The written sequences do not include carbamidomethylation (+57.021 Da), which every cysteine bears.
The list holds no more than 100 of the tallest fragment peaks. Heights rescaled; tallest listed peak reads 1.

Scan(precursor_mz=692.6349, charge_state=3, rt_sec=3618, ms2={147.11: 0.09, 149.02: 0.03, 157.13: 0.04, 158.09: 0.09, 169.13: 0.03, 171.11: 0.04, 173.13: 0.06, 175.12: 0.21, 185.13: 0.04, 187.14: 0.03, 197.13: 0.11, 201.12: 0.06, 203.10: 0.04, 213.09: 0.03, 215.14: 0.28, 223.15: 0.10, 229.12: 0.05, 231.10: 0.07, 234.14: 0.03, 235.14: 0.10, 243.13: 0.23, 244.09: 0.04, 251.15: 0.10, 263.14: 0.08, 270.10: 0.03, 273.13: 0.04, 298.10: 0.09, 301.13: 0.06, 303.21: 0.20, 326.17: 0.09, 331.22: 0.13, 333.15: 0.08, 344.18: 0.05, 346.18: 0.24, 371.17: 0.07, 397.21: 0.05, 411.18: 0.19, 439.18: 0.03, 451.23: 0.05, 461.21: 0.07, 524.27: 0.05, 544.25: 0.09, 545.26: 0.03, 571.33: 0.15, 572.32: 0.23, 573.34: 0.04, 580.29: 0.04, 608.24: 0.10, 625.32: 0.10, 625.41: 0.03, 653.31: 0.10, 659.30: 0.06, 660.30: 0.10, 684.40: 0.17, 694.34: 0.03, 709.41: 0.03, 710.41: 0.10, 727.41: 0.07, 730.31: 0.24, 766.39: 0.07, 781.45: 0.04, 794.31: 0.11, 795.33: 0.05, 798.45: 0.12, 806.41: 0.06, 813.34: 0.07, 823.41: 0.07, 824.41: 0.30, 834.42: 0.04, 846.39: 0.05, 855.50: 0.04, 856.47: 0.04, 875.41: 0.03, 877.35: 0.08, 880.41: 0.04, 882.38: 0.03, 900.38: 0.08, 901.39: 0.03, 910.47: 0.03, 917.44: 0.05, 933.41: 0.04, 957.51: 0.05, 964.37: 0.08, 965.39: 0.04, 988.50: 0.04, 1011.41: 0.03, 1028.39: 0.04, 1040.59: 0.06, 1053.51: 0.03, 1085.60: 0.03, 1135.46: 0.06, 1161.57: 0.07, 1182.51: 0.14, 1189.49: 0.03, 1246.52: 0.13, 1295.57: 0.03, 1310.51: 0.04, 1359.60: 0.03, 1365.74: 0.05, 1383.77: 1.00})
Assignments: 175.12 -> y1; 346.18 -> y3; 461.21 -> y4; 608.24 -> y5; 794.31 -> y7; 1028.39 -> y9; 1310.51 -> y12; 243.13 -> b2; 653.31 -> b5; 766.39 -> b6; 823.41 -> b7; 158.09 -> y1-NH3; 544.25 -> y5-CH4SO; 730.31 -> y7-CH4SO; 877.35 -> y8-CH4SO; 1189.49 -> y11-CH4SO; 1359.60 -> y13-CH4SO; 215.14 -> a2; 625.32 -> a5
Candidate peptides:
1. LEICHLGPQSM(ox)GEM(ox)DGNR (0.99)
Chemical formula: C82H134N26O31S3
Calculated monoisotopic mass: 2074.8870 Da
Precursor mass error: -2.0 ppm
Backbone bonds with an ion: 10 of 17
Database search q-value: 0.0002

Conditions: Organism: Schistosoma mansoni. Recorded for this sample: material: male posterior third (back end); time: adult, 45 days after mouse infection; sex: male. Digest: trypsin.